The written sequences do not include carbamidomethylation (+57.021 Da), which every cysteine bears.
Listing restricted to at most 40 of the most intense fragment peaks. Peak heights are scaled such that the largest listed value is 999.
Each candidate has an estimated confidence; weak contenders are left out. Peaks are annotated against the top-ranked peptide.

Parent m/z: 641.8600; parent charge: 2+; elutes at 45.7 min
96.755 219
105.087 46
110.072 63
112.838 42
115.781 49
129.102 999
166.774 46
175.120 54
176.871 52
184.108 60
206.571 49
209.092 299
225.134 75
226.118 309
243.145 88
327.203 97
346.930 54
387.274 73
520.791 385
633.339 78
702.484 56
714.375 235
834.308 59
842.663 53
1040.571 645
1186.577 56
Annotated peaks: 175.120 is y1 +R, 387.274 is y3 +LV, 714.375 is y6 +PDD, 1040.571 is y9 +PTK, 520.791 is y9^2, 243.145 is b2 +NK, 225.134 is b2-H2O, 226.118 is b2-NH3, 633.339 is precursor-NH3^2, 327.203 is KPT internal
Candidate: NKPTKPDDLVR
Reliability: 90%
Next best: none
Calculated mass: 1281.7041 Da | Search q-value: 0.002 | From protein: Signal recognition particle subunit SRP68 (TRIADDRAFT_52953, B3RMW7) | Precursor neutral mass: 1281.705 Da | Order taken from the database: N1-K2, P3-K5, P6-D8, L9-V10

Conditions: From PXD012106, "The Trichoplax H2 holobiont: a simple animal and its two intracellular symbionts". Organism of origin: Trichoplax sp. H2. Sample conditions: material: whole animals. Proteolysis was carried out with trypsin. Spectra from Q Exactive, fragmentation method HCD.